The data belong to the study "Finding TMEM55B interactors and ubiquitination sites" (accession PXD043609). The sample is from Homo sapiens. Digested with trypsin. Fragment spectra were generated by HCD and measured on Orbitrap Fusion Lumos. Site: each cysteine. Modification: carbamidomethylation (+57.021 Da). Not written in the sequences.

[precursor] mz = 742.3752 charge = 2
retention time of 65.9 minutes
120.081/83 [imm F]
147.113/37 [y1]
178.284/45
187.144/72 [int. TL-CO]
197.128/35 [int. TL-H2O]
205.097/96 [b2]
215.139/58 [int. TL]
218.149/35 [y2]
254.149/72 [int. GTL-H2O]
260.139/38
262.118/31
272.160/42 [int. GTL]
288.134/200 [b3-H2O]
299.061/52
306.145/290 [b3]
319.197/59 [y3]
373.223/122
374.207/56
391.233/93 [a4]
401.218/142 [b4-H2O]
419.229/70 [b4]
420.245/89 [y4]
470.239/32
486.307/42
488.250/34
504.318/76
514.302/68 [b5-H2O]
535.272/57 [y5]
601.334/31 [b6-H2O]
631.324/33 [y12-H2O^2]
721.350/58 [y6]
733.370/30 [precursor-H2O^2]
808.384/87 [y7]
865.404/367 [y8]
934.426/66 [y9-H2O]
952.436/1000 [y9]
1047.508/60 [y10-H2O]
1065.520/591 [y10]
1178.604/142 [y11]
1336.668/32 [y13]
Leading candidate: FGTLLSGSWDTTAK (prob. 99%)
Mods: none
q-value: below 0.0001
Source protein: Phospholipase A-2-activating protein (PLAA, Q9Y263)
Location: 123-136
Neutral mass: 1482.736 Da